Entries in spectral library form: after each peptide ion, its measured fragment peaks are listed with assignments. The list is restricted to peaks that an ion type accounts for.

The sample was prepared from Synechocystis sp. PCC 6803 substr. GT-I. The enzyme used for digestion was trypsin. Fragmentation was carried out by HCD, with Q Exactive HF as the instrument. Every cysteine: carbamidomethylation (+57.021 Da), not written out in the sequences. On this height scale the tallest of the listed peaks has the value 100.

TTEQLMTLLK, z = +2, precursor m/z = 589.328
[84.045, 18.5] immonium E-H2O;
[84.081, 9.2] immonium K-NH3;
[86.097, 55.7] immonium L/I;
[101.071, 8.3] immonium Q;
[102.055, 15.5] immonium E;
[129.102, 18.5] y1-H2O;
[130.086, 81.9] y1-NH3;
[147.113, 38.7] y1;
[175.108, 100.0] a2;
[185.092, 59.0] b2-H2O;
[203.103, 64.7] b2;
[227.176, 8.7] internal LL;
[231.098, 11.9] internal TE;
[240.098, 17.3] internal EQ-H2O;
[258.110, 12.2] internal EQ;
[260.197, 30.2] y2;
[314.135, 22.7] b3-H2O;
[328.169, 10.2] internal LMT-H2O;
[346.179, 12.3] internal LMT;
[373.281, 16.3] y3;
[474.329, 40.4] y4;
[605.370, 47.9] y5;
[718.452, 50.5] y6;
[829.488, 19.7] y7-NH3;
[846.512, 41.5] y7;
[957.538, 11.5] y8-H2O;
[975.555, 74.8] y8
Estimated probability: 99%

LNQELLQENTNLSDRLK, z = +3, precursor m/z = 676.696
[228.134, 71.9] b2;
[258.108, 28.1] internal QE;
[371.193, 30.0] internal QEL;
[416.297, 31.1] y3;
[468.207, 21.5] b4-NH3;
[485.235, 19.5] b4;
[595.313, 28.6] y10²⁺;
[618.357, 29.1] y5;
[650.831, 25.7] y11-NH3²⁺;
[659.342, 39.1] y11²⁺;
[715.884, 100.0] y12²⁺;
[772.427, 67.3] y13²⁺;
[827.933, 20.0] y14-H2O²⁺;
[836.950, 73.2] y14²⁺;
[845.484, 28.0] y7;
[892.464, 77.6] y15-NH3²⁺;
[900.973, 67.1] y15²⁺;
[941.485, 30.2] b16²⁺;
[958.000, 31.7] y16²⁺;
[1060.580, 24.7] y9;
[1189.614, 34.5] y10
Estimated probability: 99%

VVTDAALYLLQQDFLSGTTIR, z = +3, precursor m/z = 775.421
[171.149, 54.2] a2;
[175.119, 14.0] y1;
[199.144, 30.8] b2;
[242.150, 13.0] internal LQ;
[244.092, 8.4] internal QD;
[249.160, 7.7] internal LY-CO;
[277.154, 12.7] internal LY;
[288.119, 7.4] internal TDA;
[355.234, 7.8] internal LLQ;
[359.156, 13.6] internal TDAA;
[372.151, 7.6] internal QQD;
[389.251, 7.4] y3;
[490.298, 9.6] y4;
[547.320, 43.0] y5;
[557.293, 15.8] b6;
[624.324, 15.6] y11-H2O²⁺;
[634.352, 100.0] y6;
[670.377, 21.1] b7;
[747.435, 61.4] y7;
[833.440, 25.7] b8;
[894.504, 54.4] y8;
[946.525, 19.3] b9;
[1009.531, 66.8] y9;
[1137.590, 62.5] y10;
[1248.630, 19.1] y11-NH3;
[1265.648, 36.6] y11;
[1378.733, 21.9] y12;
[1491.823, 9.4] y13
Estimated probability: 99%